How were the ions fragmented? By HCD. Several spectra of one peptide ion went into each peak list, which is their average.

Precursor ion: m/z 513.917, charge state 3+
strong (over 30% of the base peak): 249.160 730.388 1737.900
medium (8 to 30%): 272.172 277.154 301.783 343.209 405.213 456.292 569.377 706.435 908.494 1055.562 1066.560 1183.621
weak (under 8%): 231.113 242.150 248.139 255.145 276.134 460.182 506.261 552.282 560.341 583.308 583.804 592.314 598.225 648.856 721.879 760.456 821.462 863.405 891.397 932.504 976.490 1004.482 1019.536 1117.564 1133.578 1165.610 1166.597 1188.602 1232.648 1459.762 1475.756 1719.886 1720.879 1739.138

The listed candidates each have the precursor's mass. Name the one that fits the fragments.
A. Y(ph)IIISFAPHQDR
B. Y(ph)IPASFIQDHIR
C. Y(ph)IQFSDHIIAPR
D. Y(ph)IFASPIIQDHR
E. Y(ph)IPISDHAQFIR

C, i.e. Y(ph)IQFSDHIIAPR. b and y ions with a match: 4 for A, 3 for B, 11 for C, 3 for D and 3 for E.

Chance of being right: 90%
Close rivals: YIQFS(ph)DHIIAPR (10%)
Ions assigned (first sequence): 255.145 [y2-NH3]; 272.172 [y2]; 343.209 [y3]; 456.292 [y4]; 569.377 [y5]; 583.308 [y10-H2O 2+]; 583.804 [y10-NH3 2+]; 592.314 [y10 2+]; 648.856 [y11 2+]; 706.435 [y6]; 821.462 [y7]; 908.494 [y8]; 1055.562 [y9]; 1165.610 [y10-H2O]; 1166.597 [y10-NH3]; 1183.621 [y10]